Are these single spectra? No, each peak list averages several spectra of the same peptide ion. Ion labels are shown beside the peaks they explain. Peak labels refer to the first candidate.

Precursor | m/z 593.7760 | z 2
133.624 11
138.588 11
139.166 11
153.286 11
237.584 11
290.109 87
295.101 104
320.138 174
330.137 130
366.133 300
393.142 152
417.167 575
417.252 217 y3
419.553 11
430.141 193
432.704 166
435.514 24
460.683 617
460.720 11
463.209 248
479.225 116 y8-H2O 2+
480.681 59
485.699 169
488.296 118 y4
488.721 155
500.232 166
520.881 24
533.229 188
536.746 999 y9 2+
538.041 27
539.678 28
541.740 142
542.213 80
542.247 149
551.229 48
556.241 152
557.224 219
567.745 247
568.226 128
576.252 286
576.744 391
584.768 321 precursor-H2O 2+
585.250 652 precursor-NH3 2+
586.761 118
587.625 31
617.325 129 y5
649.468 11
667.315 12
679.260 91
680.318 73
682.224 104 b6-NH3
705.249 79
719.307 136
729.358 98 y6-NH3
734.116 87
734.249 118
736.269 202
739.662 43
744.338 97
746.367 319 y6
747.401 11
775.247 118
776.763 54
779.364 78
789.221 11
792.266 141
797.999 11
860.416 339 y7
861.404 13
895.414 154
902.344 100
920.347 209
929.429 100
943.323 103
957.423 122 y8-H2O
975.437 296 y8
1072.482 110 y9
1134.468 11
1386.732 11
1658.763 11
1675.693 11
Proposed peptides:
1. NPDNEEANKR, probability 0.99
Molecular formula: C46H75N17O20 | Calculated monoisotopic mass: 1185.5374 Da | Intensity explained: 34% | Bonds covered: 7 of 9 | Residues the ladder does not order: N8-R10

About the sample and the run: Species: Zea mays. Peptide fragmentation: CID.